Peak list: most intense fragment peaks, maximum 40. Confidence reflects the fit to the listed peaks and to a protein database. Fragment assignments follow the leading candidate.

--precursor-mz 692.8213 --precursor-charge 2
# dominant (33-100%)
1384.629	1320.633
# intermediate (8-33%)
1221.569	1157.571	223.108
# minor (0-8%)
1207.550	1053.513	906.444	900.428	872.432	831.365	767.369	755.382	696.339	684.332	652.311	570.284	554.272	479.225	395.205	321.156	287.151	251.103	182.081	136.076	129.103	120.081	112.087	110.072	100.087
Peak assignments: immonium R-NH3 = 112.087; immonium F = 120.081; immonium Y = 136.076; y1 = 182.081; a2 = 223.108; b2 = 251.103; y2-NH3 = 321.156; b4 = 554.272; y7-CH4SO = 767.369; y7 = 831.365; a8 = 872.432; b8 = 900.428; p = 1384.629
Top candidate: SYFRASSTM[+15.9949]RY, 90%
Elemental formula: C60H89N17O19S
Monoisotopic mass: 1383.6241 Da
Explained intensity: 32%
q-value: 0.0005
From protein: Fatty acyl-CoA reductase 1 (FAR1, Q8WVX9)
Protein positions: 505-515
Precursor neutral mass: 1383.628 Da

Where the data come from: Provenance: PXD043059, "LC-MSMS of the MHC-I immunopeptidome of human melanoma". Sampled organism(s): Homo sapiens. Sample details: extract: MHC class I immunoprecipitated peptides. Undigested sample; no protease applied. MS used: orbitrap.